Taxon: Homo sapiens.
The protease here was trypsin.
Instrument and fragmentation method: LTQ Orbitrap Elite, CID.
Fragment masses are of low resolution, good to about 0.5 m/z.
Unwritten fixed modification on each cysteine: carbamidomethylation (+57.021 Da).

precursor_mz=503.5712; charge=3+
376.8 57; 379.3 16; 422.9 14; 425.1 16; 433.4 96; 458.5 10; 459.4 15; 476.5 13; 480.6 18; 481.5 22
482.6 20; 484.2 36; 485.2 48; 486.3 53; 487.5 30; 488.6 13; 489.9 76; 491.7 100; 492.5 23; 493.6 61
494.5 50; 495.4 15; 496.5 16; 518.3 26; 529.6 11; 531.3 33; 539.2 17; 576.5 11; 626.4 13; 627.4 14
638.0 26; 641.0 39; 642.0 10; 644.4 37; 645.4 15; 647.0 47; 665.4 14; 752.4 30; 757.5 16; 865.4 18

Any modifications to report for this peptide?
Yes, it has oxidation on M9.

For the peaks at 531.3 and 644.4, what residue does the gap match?
A gap of 113.1 fits leucine or isoleucine (L/I), residue mass 113.1.

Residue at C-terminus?
Arginine (R)

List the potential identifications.
#1 SETNVILSM(ox)DNNR (confidence 99%)

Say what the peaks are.
y6^2 = 376.8, b7^2 = 379.3, b8^2 = 422.9, y7^2 = 433.4, y8^2 = 489.9, b9^2 = 496.5, y4 = 518.3, b5 = 531.3, b6-H2O = 626.4, b6 = 644.4, b6+i = 645.4, y11^2 = 647.0, y5 = 665.4, y6 = 752.4, b7 = 757.5, y7 = 865.4

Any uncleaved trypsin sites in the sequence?
No site was missed.